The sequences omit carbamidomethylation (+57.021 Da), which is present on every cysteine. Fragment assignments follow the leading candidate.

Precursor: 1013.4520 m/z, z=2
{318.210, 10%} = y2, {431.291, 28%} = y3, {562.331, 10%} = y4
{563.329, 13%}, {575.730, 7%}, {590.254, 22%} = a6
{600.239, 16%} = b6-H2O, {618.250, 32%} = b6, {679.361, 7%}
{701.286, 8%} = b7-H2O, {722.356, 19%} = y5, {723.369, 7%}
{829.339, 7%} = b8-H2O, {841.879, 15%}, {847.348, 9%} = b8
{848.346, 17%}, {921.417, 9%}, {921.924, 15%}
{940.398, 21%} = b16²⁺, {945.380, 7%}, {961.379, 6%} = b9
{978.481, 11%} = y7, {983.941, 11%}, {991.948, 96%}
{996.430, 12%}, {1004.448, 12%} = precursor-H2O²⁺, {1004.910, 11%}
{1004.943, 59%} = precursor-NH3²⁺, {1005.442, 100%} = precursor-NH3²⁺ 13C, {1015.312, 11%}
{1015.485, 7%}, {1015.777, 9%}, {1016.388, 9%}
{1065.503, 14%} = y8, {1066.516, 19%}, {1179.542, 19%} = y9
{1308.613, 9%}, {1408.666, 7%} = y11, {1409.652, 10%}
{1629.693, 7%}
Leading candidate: GEGTCITQNSQQCMLK[Carbamyl]K
P(correct): 90%
PTMs: carbamylation on K16; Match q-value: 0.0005; Observed mass: 2024.889 Da

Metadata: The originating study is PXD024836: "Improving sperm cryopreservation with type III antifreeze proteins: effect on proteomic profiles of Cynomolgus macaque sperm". Recorded for this sample: organism: Macaca fascicularis; material: sperm. The enzyme used for digestion was trypsin. The mass spectrometer was timsTOF Pro.